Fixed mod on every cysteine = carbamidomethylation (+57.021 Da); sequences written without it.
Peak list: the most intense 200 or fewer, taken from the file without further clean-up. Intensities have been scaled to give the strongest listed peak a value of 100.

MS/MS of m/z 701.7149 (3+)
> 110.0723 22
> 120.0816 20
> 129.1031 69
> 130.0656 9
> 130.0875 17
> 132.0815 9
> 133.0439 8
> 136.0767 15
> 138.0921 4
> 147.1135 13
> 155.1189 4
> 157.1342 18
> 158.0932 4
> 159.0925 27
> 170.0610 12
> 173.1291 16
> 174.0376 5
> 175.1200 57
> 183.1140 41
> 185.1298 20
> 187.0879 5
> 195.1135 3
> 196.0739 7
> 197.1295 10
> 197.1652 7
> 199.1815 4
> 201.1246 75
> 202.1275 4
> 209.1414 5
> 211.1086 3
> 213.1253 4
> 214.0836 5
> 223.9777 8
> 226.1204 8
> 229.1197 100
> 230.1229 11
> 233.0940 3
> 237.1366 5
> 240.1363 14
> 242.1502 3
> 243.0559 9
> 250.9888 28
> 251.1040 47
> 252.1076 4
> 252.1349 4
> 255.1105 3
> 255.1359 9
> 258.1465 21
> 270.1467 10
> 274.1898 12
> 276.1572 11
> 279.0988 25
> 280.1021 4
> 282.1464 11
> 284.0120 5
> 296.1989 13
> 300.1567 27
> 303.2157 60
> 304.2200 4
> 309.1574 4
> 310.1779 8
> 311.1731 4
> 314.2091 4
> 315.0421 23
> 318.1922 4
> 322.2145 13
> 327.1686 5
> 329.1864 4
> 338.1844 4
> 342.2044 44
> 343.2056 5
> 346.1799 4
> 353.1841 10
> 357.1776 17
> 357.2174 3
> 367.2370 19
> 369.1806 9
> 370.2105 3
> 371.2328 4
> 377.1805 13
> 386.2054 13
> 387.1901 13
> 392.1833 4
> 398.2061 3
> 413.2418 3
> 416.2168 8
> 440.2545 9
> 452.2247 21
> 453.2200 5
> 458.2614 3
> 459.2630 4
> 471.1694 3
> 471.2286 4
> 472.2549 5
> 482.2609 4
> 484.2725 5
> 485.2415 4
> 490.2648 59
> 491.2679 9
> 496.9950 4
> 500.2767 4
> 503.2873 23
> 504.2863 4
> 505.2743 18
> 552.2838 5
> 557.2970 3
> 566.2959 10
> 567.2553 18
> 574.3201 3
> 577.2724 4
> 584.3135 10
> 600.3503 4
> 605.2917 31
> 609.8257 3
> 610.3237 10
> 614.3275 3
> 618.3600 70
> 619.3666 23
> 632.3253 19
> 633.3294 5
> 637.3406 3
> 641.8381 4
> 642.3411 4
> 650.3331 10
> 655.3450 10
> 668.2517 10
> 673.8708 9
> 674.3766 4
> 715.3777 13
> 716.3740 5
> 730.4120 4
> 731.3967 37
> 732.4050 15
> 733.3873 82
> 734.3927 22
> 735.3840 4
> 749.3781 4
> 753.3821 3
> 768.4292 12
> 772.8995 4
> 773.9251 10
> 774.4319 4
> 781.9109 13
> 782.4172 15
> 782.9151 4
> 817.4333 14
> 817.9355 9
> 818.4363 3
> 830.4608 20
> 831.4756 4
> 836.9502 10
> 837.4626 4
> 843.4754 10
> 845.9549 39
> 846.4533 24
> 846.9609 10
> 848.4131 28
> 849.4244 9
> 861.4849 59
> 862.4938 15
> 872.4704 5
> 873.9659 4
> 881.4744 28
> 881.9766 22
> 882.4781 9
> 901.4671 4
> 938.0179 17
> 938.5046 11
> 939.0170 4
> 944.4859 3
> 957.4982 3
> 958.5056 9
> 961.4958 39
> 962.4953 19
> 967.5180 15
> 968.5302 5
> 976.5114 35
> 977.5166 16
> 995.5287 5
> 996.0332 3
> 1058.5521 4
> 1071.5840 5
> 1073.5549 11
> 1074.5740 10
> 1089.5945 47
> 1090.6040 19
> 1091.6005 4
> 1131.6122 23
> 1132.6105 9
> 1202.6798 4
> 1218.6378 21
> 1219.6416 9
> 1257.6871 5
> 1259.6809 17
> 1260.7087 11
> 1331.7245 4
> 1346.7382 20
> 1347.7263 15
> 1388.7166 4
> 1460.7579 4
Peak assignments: nothing assigned
Call: none found
Neutral mass: 2102.123 Da

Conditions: Sample species: Homo sapiens. Fragmentation by HCD.